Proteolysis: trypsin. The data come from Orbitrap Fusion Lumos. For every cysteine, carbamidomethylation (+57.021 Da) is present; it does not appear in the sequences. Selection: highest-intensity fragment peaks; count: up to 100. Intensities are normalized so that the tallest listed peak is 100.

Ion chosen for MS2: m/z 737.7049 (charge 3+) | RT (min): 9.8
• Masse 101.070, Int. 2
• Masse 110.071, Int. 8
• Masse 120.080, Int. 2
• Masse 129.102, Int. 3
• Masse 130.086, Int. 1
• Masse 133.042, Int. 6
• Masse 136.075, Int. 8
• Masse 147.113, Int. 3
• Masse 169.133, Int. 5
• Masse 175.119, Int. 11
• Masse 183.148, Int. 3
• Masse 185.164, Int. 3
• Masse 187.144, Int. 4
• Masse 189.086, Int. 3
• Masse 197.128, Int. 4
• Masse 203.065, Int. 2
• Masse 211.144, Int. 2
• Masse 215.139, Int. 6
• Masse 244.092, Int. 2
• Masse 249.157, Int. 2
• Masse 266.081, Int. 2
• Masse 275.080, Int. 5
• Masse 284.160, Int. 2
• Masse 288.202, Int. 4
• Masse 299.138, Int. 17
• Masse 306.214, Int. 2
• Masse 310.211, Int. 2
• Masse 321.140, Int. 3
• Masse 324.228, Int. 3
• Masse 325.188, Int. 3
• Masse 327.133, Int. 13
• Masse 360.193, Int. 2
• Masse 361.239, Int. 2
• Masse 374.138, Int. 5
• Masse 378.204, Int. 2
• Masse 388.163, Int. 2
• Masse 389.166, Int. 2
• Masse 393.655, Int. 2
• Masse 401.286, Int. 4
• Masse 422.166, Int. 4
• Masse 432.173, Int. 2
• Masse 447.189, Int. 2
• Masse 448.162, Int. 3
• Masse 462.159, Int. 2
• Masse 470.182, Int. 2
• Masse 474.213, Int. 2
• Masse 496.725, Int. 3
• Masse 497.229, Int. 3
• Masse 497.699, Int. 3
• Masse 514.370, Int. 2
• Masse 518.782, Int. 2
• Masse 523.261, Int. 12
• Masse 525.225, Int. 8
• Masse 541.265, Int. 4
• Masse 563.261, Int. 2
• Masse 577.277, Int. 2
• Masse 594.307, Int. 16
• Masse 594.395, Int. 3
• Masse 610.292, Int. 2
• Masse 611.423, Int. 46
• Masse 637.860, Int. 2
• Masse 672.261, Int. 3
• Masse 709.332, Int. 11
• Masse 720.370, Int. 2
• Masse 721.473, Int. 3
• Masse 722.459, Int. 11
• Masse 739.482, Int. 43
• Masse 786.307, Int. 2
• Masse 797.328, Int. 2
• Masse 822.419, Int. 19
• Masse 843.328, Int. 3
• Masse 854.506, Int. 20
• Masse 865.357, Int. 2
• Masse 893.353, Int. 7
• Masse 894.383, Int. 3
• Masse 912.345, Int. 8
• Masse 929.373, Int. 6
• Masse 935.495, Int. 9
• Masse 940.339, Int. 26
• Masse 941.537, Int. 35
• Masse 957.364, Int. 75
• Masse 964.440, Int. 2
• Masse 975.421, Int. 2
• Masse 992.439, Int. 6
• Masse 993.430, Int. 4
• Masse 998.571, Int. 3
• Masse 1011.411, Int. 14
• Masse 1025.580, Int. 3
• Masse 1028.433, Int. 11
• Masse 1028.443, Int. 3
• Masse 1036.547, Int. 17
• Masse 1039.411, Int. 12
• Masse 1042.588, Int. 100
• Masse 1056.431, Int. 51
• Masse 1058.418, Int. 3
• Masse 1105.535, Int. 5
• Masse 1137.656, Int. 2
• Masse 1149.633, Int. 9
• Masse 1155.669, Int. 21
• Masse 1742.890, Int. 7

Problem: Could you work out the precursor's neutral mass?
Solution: The m/z less the proton mass (1.00728), all multiplied by 3, is 2210.093 Da.

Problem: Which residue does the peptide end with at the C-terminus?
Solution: Arginine (R)

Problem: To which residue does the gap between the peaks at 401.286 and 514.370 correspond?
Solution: Delta = 113.084; match: leucine or isoleucine (L/I) (residue mass 113.084).

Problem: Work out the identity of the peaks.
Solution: 175.119 = y1 +R; 288.202 = y2 +L; 401.286 = y3 +L; 514.370 = y4 +I; 611.423 = y5 +P; 306.214 = y5^2+; 739.482 = y6 +Q; 854.506 = y7 +D; 941.537 = y8 +S; 1042.588 = y9 +T; 1155.669 = y10 +I; 275.080 = b2 +CN; 388.163 = b3 +L; 525.225 = b4 +H; 672.261 = b5 +M[+15.9949]; 786.307 = b6 +N; 393.655 = b6^2+; 843.328 = b7 +G; 422.166 = b7^2+; 957.364 = b8 +N; 1056.431 = b9 +V; 594.395 = y5-17; 722.459 = y6-17; 1137.656 = y10-18; 940.339 = b8-17; 470.182 = b8-18^2+; 992.439 = b9-64; 1039.411 = b9-17; 133.042 = a1; 497.229 = a4; 929.373 = a8; 1028.443 = a9; 183.148 = internal PI-28; 187.144 = internal IT-28; 189.086 = internal TS; 197.128 = internal IT-18; 203.065 = internal SD; 211.144 = internal PI; 215.139 = internal IT; 244.092 = internal DQ; 324.228 = internal PIL; 432.173 = internal TSDQ; 101.070 = imm. Q; 110.071 = imm. H

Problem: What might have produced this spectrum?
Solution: CNLHM[+15.9949]NGNVITSDQPILLR
Probability correct: 0.99